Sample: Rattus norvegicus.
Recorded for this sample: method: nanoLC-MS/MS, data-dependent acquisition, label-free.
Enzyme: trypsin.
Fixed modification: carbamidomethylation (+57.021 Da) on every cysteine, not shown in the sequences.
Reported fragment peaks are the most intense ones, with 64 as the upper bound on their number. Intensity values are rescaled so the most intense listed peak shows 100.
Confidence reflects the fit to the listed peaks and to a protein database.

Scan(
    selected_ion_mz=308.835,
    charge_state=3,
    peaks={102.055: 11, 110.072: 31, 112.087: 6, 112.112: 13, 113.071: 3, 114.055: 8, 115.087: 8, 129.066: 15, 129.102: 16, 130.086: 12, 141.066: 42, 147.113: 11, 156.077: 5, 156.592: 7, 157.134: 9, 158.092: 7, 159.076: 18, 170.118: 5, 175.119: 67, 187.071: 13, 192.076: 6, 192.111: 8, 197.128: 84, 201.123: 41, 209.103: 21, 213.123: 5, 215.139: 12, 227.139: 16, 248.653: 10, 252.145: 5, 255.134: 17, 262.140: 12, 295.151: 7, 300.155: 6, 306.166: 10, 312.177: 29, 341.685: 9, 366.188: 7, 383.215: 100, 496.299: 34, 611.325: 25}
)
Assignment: ELADIAHR [firm]
Modified residues: none
Theoretical neutral mass: 923.4825 Da
Intensity explained: 57%
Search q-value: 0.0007
Measured neutral mass: 923.483 Da
Order taken from the database: E1-L2
Peak identities: 175.12 y1, 312.18 y2, 156.59 y2++, 383.22 y3, 192.11 y3++, 496.30 y4, 248.65 y4++, 611.33 y5, 306.17 y5++, 341.69 y6++, 158.09 y1-NH3, 295.15 y2-NH3, 366.19 y3-NH3, 102.06 a1, 215.14 a2, 159.08 internal AD-CO, 187.07 internal AD, 209.10 internal AH, 300.16 internal LAD, 110.07 immonium H, 112.09 immonium R-NH3